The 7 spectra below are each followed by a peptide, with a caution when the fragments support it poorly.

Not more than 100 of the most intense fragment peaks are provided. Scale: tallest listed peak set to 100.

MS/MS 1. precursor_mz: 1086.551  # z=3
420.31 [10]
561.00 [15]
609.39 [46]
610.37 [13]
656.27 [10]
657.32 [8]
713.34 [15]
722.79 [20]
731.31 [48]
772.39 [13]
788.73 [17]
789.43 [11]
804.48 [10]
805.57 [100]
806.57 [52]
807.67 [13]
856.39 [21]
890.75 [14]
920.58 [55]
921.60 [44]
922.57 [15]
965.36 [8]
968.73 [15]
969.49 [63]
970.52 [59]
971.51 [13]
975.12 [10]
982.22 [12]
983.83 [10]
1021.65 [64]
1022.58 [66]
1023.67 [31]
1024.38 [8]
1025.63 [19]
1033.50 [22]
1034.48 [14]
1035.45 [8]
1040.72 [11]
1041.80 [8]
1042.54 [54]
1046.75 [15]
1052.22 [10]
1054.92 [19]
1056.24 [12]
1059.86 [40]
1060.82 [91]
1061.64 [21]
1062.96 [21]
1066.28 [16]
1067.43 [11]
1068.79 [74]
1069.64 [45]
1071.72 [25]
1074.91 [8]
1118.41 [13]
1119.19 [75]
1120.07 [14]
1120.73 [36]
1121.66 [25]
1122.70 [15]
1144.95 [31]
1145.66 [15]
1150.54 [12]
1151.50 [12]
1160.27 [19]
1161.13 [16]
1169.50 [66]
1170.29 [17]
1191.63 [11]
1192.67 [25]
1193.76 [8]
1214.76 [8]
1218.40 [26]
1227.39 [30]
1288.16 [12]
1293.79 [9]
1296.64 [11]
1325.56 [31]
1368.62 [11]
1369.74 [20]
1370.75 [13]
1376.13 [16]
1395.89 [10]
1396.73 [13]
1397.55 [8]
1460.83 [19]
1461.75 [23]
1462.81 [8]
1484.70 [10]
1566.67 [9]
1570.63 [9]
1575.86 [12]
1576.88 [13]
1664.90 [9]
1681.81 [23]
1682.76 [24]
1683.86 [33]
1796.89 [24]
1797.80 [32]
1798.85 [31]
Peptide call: (tmtpro)-SEYGDIDPN(deam)TGDIDPATAVTDPVTGK(tmtpro)
Match confidence: 35%
Alternative assignments: (tmtpro)-SEYGDIDPNTGDIDPATAVTDPVTGK(tmtpro) selected as M+1 - 10%
The 1 Da shift has two readings: isotope or deamidation.
Peaks accounted for for the leading candidate:
609.39 y3
805.57 y5
920.58 y6
1021.65 y7
1120.73 y8
561.00 y8²⁺
1191.63 y9
1460.83 y12
1575.86 y13
788.73 y13²⁺
1144.95 y20²⁺
856.39 b5
969.49 b6
1296.64 b9
1797.80 b14
1119.19 b19²⁺
1169.50 b20²⁺
1227.39 b21²⁺
1325.56 b23²⁺
1060.82 b18-H2O²⁺
610.37 y3 isotope
806.57 y5 isotope
1121.66 y8 isotope
1576.88 y13 isotope
1798.85 b14 isotope

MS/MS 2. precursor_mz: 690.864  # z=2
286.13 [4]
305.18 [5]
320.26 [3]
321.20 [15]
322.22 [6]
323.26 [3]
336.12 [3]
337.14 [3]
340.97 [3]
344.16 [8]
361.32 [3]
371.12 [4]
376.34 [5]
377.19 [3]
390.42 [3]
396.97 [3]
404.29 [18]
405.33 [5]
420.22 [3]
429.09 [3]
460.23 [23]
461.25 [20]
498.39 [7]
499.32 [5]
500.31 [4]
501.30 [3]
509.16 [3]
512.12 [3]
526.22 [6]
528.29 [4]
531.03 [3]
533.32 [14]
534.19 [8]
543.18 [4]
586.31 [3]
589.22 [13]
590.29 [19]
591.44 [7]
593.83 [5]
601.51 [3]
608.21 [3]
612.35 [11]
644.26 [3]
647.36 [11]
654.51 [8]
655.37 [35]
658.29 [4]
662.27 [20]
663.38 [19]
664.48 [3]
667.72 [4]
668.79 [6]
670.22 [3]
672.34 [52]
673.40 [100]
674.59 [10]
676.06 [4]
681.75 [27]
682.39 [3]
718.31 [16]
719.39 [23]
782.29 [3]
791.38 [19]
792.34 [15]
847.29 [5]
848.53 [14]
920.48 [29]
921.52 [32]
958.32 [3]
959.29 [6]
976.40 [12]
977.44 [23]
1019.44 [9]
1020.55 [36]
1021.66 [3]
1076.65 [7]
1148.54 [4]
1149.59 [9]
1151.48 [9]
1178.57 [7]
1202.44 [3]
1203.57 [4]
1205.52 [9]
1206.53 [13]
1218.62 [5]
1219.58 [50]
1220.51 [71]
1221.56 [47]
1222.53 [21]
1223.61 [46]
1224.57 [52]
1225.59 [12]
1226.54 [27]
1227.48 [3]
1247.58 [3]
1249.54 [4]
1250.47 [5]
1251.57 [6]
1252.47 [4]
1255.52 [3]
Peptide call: (tmtpro)-VEEEEVWR selected as M+1
Match confidence: 90%
Peaks accounted for:
460.23 y3
589.22 y4
718.31 y5
847.29 y6
976.40 y7
404.29 b1
533.32 b2
662.27 b3
791.38 b4
920.48 b5
1019.44 b6
1205.52 b7
344.16 y2-NH3
958.32 y7-H2O
644.26 b3-H2O
376.34 a1
405.33 b1 isotope

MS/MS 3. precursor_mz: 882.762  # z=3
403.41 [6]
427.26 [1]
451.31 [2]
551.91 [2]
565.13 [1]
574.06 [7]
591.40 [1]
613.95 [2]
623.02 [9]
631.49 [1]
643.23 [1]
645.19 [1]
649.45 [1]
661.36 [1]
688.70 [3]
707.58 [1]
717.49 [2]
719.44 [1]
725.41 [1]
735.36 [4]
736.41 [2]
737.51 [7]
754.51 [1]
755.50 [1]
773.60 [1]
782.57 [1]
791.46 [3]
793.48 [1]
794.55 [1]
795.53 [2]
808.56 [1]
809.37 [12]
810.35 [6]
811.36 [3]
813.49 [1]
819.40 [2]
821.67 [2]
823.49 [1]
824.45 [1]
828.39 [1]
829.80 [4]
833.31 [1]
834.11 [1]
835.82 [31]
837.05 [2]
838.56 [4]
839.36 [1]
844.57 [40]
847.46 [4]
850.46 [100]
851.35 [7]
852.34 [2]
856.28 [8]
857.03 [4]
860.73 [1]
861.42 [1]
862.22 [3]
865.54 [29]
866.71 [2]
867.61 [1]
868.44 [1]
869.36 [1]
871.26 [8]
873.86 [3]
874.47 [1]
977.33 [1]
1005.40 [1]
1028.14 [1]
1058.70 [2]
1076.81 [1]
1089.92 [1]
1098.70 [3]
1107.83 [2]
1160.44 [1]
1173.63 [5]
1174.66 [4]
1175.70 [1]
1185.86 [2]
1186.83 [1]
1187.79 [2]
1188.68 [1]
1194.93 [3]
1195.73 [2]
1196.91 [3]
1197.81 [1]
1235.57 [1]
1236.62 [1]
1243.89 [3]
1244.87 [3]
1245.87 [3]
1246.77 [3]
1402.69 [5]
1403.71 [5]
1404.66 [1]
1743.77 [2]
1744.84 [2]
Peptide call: (tmtpro)-QYEYAVDNDGNTS(ph)PTRK(tmtpro)
Match confidence: 90%
Species: Drosophila melanogaster
Peaks accounted for:
451.31 y1
403.41 y4²⁺
1244.87 y8
623.02 y8²⁺
737.51 y10²⁺
844.57 y12²⁺
1173.63 b7
1402.69 b9
574.06 y8-H3PO4²⁺
613.95 y8-H2O²⁺
688.70 y10-H3PO4²⁺
835.82 y12-H2O²⁺ or y12-NH3²⁺
850.46 parent-H3PO4³⁺
1174.66 b7 isotope
1245.87 y8 isotope
1403.71 b9 isotope

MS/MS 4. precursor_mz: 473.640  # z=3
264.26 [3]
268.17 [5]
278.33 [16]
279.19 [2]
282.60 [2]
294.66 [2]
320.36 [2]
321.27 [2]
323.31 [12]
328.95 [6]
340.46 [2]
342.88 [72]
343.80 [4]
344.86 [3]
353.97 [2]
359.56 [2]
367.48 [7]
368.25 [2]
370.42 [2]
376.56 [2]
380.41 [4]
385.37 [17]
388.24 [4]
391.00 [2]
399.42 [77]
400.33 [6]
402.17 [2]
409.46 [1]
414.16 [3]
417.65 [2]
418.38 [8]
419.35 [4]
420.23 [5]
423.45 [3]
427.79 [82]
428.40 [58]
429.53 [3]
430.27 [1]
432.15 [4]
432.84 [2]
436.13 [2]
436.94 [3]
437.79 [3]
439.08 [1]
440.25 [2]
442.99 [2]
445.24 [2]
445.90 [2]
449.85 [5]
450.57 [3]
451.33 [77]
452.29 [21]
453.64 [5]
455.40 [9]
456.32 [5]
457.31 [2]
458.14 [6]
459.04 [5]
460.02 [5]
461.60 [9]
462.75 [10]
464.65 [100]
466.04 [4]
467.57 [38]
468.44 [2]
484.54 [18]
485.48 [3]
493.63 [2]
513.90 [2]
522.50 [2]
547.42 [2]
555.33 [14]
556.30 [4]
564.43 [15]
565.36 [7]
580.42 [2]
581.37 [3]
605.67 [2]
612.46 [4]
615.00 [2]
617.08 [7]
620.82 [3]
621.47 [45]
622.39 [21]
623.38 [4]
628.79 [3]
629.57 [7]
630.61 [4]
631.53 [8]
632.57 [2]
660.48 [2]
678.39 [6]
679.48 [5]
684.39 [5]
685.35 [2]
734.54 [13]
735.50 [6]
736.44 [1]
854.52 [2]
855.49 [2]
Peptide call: (tmtpro)-LHELGIK(tmtpro) selected as M+1
Match confidence: 98%
Species: Drosophila melanogaster
Peaks accounted for:
451.33 y1
564.43 y2
621.47 y3
734.54 y4
418.38 b1
555.33 b2
278.33 b2²⁺
684.39 b3
342.88 b3²⁺
399.42 b4²⁺
427.79 b5²⁺
484.54 b6²⁺
467.57 parent-H2O³⁺
452.29 y1 isotope
556.30 b2 isotope
565.36 y2 isotope
622.39 y3 isotope
685.35 b3 isotope
735.50 y4 isotope

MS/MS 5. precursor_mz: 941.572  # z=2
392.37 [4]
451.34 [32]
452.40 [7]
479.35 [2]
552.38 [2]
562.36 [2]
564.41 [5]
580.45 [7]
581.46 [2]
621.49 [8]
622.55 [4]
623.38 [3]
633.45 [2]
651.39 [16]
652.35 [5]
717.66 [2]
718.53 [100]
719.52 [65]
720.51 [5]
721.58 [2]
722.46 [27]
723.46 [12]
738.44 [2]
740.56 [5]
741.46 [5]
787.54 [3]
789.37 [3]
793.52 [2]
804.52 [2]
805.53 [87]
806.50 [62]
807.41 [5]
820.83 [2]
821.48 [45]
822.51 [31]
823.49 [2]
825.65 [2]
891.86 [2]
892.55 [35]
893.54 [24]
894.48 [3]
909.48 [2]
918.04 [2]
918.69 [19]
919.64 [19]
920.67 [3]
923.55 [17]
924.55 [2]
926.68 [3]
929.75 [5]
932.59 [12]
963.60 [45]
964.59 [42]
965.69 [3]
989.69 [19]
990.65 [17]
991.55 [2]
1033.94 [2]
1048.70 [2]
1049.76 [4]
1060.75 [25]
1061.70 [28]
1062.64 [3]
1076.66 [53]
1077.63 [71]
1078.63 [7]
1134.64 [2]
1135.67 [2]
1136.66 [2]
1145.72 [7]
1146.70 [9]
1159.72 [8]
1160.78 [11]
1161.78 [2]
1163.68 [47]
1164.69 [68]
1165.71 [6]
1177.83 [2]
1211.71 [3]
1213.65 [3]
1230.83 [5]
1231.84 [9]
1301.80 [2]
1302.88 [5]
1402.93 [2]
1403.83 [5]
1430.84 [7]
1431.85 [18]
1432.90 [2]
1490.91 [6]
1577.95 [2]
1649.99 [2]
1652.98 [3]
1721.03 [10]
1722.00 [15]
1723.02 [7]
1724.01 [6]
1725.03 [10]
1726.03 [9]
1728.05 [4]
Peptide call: (tmtpro)-SSTAAVAAISPGIK(tmtpro) selected as M+1
Match confidence: 99%
Species: Drosophila melanogaster
Peaks accounted for:
564.41 y2
621.49 y3
718.53 y4
805.53 y5
918.69 y6
989.69 y7
1060.75 y8
1159.72 y9
1230.83 y10
1301.80 y11
392.37 b1
479.35 b2
651.39 b4
722.46 b5
821.48 b6
892.55 b7
963.60 b8
1076.66 b9
1163.68 b10
1430.84 b13
787.54 y5-H2O
562.36 b3-H2O
633.45 b4-H2O
804.52 b6-NH3
1145.72 b10-H2O
1146.70 b10-NH3
552.38 a3
793.52 a6
1048.70 a9
451.34 y1 or a2
622.55 y3 isotope
652.35 b4 isotope
723.46 b5 isotope
822.51 b6 isotope
893.54 b7 isotope

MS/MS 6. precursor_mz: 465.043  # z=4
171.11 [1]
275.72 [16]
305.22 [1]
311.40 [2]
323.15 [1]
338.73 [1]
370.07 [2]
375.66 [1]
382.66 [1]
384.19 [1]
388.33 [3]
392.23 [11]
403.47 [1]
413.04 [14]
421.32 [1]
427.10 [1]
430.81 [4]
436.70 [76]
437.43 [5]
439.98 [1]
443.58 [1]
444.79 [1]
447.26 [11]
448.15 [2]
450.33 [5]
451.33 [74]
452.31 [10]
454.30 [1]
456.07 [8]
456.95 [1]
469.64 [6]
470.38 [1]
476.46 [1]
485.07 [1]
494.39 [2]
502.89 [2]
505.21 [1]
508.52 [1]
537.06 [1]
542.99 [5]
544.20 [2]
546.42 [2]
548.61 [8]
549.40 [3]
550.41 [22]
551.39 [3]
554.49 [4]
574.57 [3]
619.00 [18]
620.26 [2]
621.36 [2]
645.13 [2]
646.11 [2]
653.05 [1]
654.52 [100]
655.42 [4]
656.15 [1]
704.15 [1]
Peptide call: (tmtpro)-EK(tmtpro)QLQ(deam)AVK(tmtpro)
Match confidence: 65%
Alternative assignments: (tmtpro)-EK(tmtpro)Q(deam)LQAVK(tmtpro) - 15%
Positional isomers that this scan does not fully resolve.
Peaks accounted for for the leading candidate:
451.33 y1
550.41 y2
275.72 y2²⁺
311.40 y3²⁺
554.49 b4²⁺
619.00 b5²⁺
654.52 b6²⁺
452.31 y1 isotope
551.39 y2 isotope

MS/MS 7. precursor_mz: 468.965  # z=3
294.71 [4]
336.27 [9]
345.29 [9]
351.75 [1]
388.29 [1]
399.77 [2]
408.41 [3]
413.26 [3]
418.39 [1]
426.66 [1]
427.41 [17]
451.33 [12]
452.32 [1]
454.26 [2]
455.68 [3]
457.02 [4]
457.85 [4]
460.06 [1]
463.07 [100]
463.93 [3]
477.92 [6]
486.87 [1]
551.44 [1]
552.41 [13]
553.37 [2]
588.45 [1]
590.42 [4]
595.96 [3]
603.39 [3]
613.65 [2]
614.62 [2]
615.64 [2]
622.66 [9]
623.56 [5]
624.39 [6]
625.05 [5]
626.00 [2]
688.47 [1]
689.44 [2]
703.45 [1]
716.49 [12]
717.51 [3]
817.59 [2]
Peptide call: (tmtpro)-SVVLNHK(tmtpro)
Match confidence: 70%
Alternative assignments: (tmtpro)-IGAGIHTK(tmtpro) - 15%
The fragments do not clearly separate these candidates.
Peaks accounted for for the leading candidate:
451.33 y1
294.71 y2²⁺
408.41 y4²⁺
457.85 y5²⁺
590.42 b3
477.92 b6²⁺
463.07 parent-H2O³⁺
452.32 y1 isotope

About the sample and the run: Sample organism: Drosophila melanogaster. The study maps proteins in proximity to the receptor tyrosine kinase Alk in the Drosophila larval brain by in vivo proximity labelling with BirA*, TurboID and miniTurbo fused to endogenous Alk via CRISPR/Cas9 knock-in. Biotinylated proteins were enriched on streptavidin and quantified by multiplexed TMTpro LC-MS/MS against control brains. The sample: material: larval brain; extract: streptavidin pull-down of biotinylated proteins. Digestion of the proteins employed trypsin. Run on Orbitrap Fusion Lumos, fragmented with CID. Expect fragment mass errors of up to 0.5 m/z.